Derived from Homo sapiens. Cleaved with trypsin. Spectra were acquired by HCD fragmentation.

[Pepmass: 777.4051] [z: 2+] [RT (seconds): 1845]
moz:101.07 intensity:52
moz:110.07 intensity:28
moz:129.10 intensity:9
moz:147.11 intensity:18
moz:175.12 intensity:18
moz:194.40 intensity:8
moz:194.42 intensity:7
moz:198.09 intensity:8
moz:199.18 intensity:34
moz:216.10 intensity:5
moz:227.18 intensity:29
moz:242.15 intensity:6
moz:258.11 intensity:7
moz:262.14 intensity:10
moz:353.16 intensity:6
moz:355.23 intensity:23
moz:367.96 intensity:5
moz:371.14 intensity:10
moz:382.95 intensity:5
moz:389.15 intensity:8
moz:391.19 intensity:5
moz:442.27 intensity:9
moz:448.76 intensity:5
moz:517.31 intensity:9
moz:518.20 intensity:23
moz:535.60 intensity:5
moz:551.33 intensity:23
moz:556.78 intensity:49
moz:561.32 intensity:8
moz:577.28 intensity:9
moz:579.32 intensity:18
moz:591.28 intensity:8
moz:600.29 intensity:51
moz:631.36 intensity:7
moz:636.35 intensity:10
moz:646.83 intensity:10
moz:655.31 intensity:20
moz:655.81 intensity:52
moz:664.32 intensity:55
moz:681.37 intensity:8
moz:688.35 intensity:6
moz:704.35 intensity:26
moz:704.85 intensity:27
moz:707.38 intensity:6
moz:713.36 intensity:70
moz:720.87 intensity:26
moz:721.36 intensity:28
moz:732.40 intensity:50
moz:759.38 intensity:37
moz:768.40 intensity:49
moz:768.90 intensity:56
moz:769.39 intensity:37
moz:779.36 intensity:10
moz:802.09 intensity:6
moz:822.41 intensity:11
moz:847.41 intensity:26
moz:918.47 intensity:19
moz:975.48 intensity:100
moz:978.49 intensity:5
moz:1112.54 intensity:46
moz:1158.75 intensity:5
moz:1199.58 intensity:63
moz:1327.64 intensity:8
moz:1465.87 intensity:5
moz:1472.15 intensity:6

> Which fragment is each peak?
- y9, 975.48
- y11, 1199.58
- parent-NH3++, 768.90
- y12++, 664.32
- y12-NH3++, 655.81
- imm. Q, 101.07
- y11++, 600.29
- y6, 732.40
- y10++, 556.78
- parent-H2O++, 768.40
- y10, 1112.54
- a2, 199.18
- b2, 227.18
- imm. H, 110.07
- y13++ M+1, 721.36
- b13++ M+1, 704.85
- y7, 847.41
- y13++, 720.87
- b13++, 704.35
- a5, 551.33
- b3, 355.23
- y12-H2O++, 655.31
- y8, 918.47
- b5, 579.32
- y1, 147.11
- b8, 822.41
- b6, 636.35
- b12++, 646.83
- y2, 262.14
- y4, 517.31
- y1-H2O, 129.10
- b4, 442.27
- b5-H2O, 561.32
- int(QS-H2O), 198.09
- y11-H2O++, 591.28
- y12, 1327.64
- y5, 631.36
- b7, 707.38
- int(QSH), 353.16
- int(LQ), 242.15
- int(QS), 216.10

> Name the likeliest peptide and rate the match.
LLQSHGADTNVRDK [near certain]

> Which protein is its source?
Ankyrin repeat domain-containing protein 2 (ANKRD2, Q9GZV1), residues 232 to 245.

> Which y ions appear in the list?
y1, y2, y4, y5, y6, y7, y8, y9, y10, y11, y12 and y13.

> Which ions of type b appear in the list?
b2, b3, b4, b5, b6, b7, b8, b12 and b13.